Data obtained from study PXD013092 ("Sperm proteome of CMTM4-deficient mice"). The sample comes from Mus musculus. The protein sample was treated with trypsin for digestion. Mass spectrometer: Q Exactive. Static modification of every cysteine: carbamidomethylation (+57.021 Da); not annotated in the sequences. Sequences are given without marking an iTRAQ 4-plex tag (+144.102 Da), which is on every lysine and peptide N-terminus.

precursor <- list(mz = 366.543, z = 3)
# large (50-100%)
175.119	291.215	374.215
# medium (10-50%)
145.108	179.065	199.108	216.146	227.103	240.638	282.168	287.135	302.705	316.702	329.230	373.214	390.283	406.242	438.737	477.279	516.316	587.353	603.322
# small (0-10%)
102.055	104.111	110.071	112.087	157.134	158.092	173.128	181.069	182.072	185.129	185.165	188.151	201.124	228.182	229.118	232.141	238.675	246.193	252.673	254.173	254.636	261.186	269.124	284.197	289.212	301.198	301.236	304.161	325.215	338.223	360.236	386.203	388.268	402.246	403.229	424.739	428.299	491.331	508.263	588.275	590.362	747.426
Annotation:
- y1, 291.215
- whole tag, 145.108
- b1, 282.168
- y2, 406.242
- y3, 477.279
- b3, 508.263
- imm. E, 102.055
- imm. H, 110.071
- b3++, 254.636
- a1, 254.173
- y4, 590.362
Call: HPELADK (0.95)
Modified residues: only the fixed ones
Formula: C43[13C]6H80N12[15N]2O14
Calculated mass: 1096.6120 Da
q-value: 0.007
Neutral mass: 1096.607 Da
Order taken from the database: P2-E3